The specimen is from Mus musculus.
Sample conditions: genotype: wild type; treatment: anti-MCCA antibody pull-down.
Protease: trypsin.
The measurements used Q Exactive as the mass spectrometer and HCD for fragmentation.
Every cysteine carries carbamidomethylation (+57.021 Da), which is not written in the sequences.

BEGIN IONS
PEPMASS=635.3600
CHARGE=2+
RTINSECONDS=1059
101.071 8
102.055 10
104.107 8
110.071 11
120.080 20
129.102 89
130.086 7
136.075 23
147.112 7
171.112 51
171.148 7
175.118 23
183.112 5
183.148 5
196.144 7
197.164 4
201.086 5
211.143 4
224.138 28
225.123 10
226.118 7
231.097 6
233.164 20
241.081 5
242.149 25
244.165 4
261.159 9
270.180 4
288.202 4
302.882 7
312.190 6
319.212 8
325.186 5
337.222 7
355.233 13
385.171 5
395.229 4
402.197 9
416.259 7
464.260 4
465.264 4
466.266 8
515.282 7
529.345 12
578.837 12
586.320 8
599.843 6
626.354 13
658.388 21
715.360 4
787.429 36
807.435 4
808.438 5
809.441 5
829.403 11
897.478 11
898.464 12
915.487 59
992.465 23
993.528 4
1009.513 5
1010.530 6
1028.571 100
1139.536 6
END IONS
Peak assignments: y8 at 1028.571; y7 at 915.487; y6 at 787.429; b2-18 at 224.138; b2 at 242.149; y1 at 175.118; y5 at 658.388; parent-18^2+ at 626.354; b3 at 355.233; y4 at 529.345; y7-17 at 898.464; y9^2+ at 578.837; y7-18 at 897.478; imm(E) at 102.055; b2-17 at 225.123; imm(Q) at 101.071; b4-17 at 466.266; y3 at 416.259; b3-18 at 337.222; y2 at 288.202
Rank 1: [+42.0106]-AKLQEEIQLR
Probability correct: 85%
Alternatives: anything else (15%)
Mods: acetylation on the N-terminus
Chemical formula: C55H96N16O18
Calculated monoisotopic mass: 1268.7089 Da
Bond coverage: 9 of 9
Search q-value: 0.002
Protein: Desmin (Des, P31001)
Protein's organism: Mus musculus